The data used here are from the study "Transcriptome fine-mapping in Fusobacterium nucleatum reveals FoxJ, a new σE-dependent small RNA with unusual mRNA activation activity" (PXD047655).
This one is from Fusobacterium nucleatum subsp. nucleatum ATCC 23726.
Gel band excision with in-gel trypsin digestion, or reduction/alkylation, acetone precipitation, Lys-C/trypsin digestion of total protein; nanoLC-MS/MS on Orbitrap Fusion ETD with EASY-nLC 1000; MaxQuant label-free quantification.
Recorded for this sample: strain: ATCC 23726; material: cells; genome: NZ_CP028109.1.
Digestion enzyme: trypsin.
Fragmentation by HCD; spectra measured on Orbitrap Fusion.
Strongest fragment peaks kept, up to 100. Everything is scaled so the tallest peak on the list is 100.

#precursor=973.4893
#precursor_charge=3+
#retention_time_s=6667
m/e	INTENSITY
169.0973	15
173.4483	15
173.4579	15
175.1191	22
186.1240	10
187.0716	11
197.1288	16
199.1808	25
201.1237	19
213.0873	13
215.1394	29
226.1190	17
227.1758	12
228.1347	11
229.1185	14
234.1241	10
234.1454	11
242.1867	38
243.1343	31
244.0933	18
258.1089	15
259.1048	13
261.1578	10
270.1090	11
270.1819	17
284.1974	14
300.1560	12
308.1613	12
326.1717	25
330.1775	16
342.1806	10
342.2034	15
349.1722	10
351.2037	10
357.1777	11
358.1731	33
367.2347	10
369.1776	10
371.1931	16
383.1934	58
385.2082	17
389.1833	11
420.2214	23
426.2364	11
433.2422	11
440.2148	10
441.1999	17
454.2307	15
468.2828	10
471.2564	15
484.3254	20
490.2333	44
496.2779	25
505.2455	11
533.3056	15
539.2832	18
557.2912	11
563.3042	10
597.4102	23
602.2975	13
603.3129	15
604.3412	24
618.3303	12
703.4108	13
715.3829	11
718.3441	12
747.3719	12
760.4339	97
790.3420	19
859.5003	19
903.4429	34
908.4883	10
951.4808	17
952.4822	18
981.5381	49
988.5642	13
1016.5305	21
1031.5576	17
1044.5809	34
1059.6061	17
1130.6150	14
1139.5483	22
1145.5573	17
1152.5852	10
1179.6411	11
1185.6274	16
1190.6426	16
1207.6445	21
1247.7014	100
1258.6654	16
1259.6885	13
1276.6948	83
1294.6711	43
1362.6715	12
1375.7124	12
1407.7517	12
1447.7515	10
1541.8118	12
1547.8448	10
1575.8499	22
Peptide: GSNVIMIGDGVNDAPALSYANVGVALGSTR - 90%
PTMs: none
Molecular formula: C124H204N36O43S
Monoisotopic mass: 2917.4604 Da
Mass error: -4.9 ppm
Cleavages seen: 18 of 29
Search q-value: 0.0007
Source protein: Heavy metal translocating P-type ATPase (HMPREF0397_1123, D5RD38)
Protein positions: 618-647
Protein's organism: Fusobacterium nucleatum
Measured neutral mass: 2917.446 Da
Order not shown by the fragments: G1-N3, G8-D9, G10-A14, P15-A16, A20-N21, G27-T29
Peak assignments: {"175.12": "y1", "420.22": "y4", "533.31": "y5", "604.34": "y6", "703.41": "y7", "760.43": "y8", "859.50": "y9", "1044.58": "y11", "1207.64": "y12", "1294.67": "y13", "1407.75": "y14", "1575.85": "y16", "1016.53": "y21++", "259.10": "b3", "358.17": "b4", "471.26": "b5", "602.30": "b6", "715.38": "b7", "454.23": "b5-NH3", "1139.55": "b12-H2O", "330.18": "a4", "228.13": "internal GVA", "284.20": "internal VAL", "342.18": "internal ANVG", "603.31": "internal PALSYA"}